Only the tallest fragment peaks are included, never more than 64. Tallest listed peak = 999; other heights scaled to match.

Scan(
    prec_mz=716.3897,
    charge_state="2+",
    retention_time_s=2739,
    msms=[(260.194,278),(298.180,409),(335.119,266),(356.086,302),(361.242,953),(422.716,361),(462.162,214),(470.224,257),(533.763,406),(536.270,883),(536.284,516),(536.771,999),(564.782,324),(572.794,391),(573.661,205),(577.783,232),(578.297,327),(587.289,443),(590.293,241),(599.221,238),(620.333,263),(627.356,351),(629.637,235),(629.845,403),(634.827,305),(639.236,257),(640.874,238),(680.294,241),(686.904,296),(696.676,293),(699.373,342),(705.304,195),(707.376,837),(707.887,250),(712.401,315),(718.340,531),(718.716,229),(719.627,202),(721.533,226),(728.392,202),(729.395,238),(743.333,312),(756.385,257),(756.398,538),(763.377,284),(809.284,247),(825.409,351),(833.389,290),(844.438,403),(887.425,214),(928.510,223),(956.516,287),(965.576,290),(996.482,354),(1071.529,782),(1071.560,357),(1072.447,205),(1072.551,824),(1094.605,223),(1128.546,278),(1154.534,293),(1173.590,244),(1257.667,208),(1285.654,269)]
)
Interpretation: PLRPYESLDTLK, probability 99%
Elemental formula: C65H106N16O20; Calculated monoisotopic mass: 1430.7769 Da; Error: -8.4 ppm; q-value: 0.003
Interpreted peaks: 260.194 -> y2, 361.242 -> y3, 627.356 -> b5, 756.398 -> b6, 956.516 -> b8, 1071.560 -> b9, 536.284 -> b9 2+, 1285.654 -> b11, 825.409 -> b7-H2O, 577.783 -> b10-H2O 2+, 634.827 -> b11-NH3 2+, 1257.667 -> a11, 707.376 -> prec-H2O 2+, 707.887 -> prec-NH3 2+, 705.304 -> PYESLD internal

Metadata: Recorded for this sample: organism: Macaca fascicularis; material: sperm. The digest was prepared with trypsin. Analysis was carried out on timsTOF Pro.